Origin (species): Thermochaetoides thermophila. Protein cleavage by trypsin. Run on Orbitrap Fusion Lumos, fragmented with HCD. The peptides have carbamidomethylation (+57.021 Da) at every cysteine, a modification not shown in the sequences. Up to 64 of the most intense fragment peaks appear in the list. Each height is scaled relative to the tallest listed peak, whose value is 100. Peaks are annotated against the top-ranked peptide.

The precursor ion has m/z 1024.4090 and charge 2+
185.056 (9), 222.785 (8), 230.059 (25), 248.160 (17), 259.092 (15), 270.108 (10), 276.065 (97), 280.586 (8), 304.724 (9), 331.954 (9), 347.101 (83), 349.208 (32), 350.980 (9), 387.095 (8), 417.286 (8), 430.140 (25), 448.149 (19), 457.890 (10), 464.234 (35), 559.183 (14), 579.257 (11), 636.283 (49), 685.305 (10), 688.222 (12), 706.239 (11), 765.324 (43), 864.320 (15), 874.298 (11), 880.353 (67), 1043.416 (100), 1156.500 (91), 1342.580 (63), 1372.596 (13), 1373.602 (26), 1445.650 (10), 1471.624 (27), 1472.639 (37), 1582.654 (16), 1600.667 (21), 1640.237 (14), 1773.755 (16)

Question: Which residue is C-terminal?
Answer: It is lysine (K).

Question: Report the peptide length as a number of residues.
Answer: It has 17 residues.

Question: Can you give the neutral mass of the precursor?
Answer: A neutral mass of 2046.803 Da follows from (m/z − 1.00728) × 2.

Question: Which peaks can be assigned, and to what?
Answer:
  248.16 y2
  349.21 y3
  464.23 y4
  579.26 y5
  636.28 y6
  765.32 y7
  880.35 y8
  1043.42 y9
  1156.50 y10
  1342.58 y11
  1471.62 y12
  1600.67 y13
  276.07 b2
  347.10 b3
  448.15 b4
  706.24 b6
  1582.65 y13-H2O
  430.14 b4-H2O
  559.18 b5-H2O
  688.22 b6-H2O
  874.30 b7-H2O
  259.09 internal-EE
  1472.64 y12 M+1

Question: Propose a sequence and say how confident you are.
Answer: CDATEEWLYDEGDDTTK [very high, 99%]

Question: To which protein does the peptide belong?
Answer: Uncharacterized protein (CTHT_0029880, G0S8H3, Chaetomium thermophilum), residues 632 to 648.

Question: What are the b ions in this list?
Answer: b2, b3, b4 and b6.

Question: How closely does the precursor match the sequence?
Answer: The error is +1.7 ppm, given a calculated m/z of 1024.4073.

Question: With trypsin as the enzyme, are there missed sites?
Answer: None were missed.